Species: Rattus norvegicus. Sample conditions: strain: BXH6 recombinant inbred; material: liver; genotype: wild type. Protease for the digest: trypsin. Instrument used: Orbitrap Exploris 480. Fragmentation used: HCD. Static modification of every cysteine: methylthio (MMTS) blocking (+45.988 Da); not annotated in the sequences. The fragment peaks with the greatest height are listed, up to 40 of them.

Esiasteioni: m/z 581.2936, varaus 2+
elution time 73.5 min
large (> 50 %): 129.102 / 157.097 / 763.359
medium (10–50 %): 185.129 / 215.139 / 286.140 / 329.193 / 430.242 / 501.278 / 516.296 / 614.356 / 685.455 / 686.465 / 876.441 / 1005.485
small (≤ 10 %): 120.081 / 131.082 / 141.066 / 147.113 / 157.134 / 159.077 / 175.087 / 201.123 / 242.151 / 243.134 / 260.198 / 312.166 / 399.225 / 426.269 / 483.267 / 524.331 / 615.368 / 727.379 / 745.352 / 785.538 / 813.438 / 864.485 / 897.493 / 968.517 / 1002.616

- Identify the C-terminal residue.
  It is arginine (R).

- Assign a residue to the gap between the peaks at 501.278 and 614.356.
  The match is leucine or isoleucine (L/I): gap 113.078, residue mass 113.084.

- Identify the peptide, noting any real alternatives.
  GVEICIATPGR
Probability correct: 0.99

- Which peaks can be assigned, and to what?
  a2 129.102, b2 157.097, int IA-CO 157.134, int IA 185.129, int EI-CO 215.139, int EI 243.134, b3 286.140, y3-NH3 312.166, y3 329.193, b4 399.225, y4 430.242, y5-H2O 483.267, y5 501.278, y6 614.356, y7-H2O 745.352, y7 763.359, y8 876.441, y9 1005.485

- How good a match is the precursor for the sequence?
  Error +3.8 ppm vs. calculated m/z 581.2914.

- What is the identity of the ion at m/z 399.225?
  Peak at m/z 399.225, assigned b4: the first 4 residues (GVEI), charge 1+.